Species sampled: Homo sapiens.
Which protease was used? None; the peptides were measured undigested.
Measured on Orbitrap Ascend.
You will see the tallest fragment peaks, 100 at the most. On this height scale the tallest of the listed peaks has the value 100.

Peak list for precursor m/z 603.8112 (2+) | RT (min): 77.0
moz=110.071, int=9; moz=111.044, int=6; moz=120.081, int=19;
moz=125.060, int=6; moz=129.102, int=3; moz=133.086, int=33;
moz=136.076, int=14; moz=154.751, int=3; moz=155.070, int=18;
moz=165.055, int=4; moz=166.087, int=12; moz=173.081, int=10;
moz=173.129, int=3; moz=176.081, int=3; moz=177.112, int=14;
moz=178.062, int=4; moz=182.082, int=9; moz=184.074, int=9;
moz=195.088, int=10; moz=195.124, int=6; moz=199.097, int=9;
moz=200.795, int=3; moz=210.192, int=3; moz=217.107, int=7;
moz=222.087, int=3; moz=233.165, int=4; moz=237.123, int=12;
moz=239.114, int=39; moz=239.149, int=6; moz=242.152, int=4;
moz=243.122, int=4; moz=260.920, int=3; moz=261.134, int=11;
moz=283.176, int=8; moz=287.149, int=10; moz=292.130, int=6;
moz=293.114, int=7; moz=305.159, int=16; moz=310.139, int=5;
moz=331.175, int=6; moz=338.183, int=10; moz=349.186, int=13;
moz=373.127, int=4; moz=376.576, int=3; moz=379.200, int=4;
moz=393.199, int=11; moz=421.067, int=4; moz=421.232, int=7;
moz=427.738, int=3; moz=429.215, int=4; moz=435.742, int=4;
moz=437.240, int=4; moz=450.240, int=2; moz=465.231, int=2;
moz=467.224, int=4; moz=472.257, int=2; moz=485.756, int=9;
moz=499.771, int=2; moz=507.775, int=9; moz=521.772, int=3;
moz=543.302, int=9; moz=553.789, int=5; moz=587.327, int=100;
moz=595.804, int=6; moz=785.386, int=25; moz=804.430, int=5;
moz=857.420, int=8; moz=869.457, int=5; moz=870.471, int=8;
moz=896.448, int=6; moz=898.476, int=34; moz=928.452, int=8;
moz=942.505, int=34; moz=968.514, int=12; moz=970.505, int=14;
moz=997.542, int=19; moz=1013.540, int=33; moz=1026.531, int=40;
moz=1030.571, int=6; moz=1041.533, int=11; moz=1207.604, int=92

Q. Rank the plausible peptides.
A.
* THVEKDFIAF: secure, 99%

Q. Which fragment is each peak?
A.
166.09	y1
237.12	y2
869.46	y7
968.51	y8
239.11	b2
338.18	b3
467.22	b4
857.42	b7
429.22	b7^2+
970.51	b8
485.76	b8^2+
1041.53	b9
942.51	a8
1013.54	a9
110.07	immonium H
120.08	immonium F